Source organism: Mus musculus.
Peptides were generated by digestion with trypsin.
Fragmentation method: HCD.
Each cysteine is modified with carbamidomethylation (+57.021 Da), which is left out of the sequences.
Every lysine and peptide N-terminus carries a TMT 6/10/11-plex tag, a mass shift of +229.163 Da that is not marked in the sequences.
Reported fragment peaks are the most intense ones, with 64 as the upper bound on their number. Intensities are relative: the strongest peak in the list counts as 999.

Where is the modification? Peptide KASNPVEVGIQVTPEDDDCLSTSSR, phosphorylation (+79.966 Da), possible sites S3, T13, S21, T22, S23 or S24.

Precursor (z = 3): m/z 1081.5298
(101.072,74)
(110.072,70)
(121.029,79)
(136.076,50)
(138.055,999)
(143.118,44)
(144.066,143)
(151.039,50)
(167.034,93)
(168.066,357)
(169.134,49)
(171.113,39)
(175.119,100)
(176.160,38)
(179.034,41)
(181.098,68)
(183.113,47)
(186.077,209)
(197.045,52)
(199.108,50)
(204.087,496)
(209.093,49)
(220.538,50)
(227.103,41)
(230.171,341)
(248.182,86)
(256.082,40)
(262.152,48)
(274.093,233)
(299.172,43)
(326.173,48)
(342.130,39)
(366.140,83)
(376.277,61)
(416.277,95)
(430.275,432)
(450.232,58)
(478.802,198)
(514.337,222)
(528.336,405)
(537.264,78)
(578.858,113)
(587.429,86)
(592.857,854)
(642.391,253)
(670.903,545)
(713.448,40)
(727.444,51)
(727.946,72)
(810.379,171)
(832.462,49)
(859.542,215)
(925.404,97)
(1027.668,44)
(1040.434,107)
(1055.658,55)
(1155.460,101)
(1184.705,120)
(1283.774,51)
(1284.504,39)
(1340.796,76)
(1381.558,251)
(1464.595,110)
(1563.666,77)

Localized to T13: KASNPVEVGIQVT(ph)PEDDDCLSTSSR. Ion(s) y7 at 810.379, y9 at 1040.434 and y12 at 1381.558: match for T13, no match for S21. Placement on T13 fits y7 at 810.379, y9 at 1040.434 and y12 at 1381.558; placement on T22 does not. The assignment to T13 agrees with b4²⁺ at 430.275, b7²⁺ at 592.857 and b9²⁺ at 670.903, while the assignment to S3 does not.

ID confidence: secure
What each peak is: 175.119 is y1 +R | 262.152 is y2 +S | 450.232 is y4 +TS | 537.264 is y5 +S | 810.379 is y7 +CL | 925.404 is y8 +D | 1040.434 is y9 +D | 1155.460 is y10 +D | 1284.504 is y11 +E | 1381.558 is y12 +P | 587.429 is b1 +K | 859.542 is b4 +ASN | 430.275 is b4²⁺ | 478.802 is b5²⁺ +P | 1055.658 is b6 +V | 528.336 is b6²⁺ | 1184.705 is b7 +E | 592.857 is b7²⁺ | 1283.774 is b8 +V | 642.391 is b8²⁺ | 1340.796 is b9 +G | 670.903 is b9²⁺ | 727.444 is b10²⁺ +I | 1464.595 is y13-H3PO4 | 1563.666 is y14-H3PO4 | 1027.668 is a6 | 143.118 is internal GI-CO | 171.113 is internal GI | 199.108 is internal PE-CO | 209.093 is internal PE-H2O | 227.103 is internal PE | 299.172 is internal GIQ | 326.173 is internal PVE | 342.130 is internal PED | 101.072 is Imm-Q | 230.171 is intact tag | 727.946 is b10²⁺ iso1